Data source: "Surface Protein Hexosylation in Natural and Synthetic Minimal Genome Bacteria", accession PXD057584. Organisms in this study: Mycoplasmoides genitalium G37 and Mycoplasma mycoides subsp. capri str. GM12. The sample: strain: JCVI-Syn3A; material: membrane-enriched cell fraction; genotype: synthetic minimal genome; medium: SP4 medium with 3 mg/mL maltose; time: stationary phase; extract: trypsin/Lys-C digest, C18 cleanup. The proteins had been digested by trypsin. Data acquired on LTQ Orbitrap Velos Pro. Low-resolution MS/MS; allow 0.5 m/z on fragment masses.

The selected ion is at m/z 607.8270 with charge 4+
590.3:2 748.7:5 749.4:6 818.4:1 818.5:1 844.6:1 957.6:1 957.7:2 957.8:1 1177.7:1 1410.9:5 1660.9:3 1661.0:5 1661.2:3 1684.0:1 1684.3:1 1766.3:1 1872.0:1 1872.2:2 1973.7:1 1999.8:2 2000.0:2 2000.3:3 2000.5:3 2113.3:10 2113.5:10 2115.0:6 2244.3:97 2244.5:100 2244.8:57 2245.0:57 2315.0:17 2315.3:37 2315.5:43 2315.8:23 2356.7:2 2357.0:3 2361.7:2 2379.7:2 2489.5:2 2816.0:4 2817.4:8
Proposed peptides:
#1 IAMLKFNISNIRNFYENNVK [strong, 90%]
Modifications: none | Elemental formula: C110H174N30O30S | Calculated mass: 2427.2733 Da | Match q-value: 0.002 | Residues whose order the peaks leave open: F6-N7, I8-S9, N10-K20
Fragment assignments: 748.7 y6-H2O, 818.5 b7, 1410.9 y11, 1872.2 y15, 2000.3 y16, 2113.3 y17, 2244.5 y18, 2315.5 y19